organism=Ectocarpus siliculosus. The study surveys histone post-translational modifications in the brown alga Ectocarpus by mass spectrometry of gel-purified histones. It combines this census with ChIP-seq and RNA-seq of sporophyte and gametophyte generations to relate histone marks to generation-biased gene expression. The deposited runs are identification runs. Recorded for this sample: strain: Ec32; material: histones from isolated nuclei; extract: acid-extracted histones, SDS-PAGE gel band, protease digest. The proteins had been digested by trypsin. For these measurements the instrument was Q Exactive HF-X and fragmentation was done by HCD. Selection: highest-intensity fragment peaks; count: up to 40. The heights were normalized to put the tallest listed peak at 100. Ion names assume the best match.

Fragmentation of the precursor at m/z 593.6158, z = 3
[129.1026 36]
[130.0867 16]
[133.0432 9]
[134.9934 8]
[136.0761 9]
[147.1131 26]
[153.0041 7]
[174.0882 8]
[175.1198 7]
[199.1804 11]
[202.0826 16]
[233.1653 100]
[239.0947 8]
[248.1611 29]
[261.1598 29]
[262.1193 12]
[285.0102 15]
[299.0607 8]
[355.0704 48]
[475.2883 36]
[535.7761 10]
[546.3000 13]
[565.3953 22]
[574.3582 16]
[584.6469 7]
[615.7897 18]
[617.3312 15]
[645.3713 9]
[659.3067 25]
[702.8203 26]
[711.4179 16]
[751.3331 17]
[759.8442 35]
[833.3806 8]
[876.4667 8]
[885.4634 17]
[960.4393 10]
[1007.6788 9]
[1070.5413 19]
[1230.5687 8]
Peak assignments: 129.1026 -> y1-H2O+, 130.0867 -> y1-NH3+, 133.0432 -> immonium C(cam), 147.1131 -> y1+, 174.0882 -> internal NS-CO, 202.0826 -> internal NS, 233.1653 -> a2+, 248.1611 -> y2+, 261.1598 -> b2+, 262.1193 -> internal FN, 475.2883 -> y5+, 535.7761 -> y10++, 574.3582 -> y6+, 615.7897 -> y11++, 659.3067 -> y12++, 702.8203 -> y13++, 711.4179 -> y7+, 751.3331 -> y14-NH3++, 759.8442 -> y14++, 833.3806 -> y15++, 885.4634 -> y8+, 1070.5413 -> y10+, 1230.5687 -> y11+
Possible peptides:
- LFNSSC(cam)GQC(pam)HVGGITK (prob. 0.90)
Modifications: carbamidomethylation on C6 and propionamide on C9
Formula: C74H119N23O24S2
From protein: Photosystem II extrinsic protein V (psbV, D1J771)
Residues: 56-71
Order not shown by the fragments: G7-Q8, G12-I14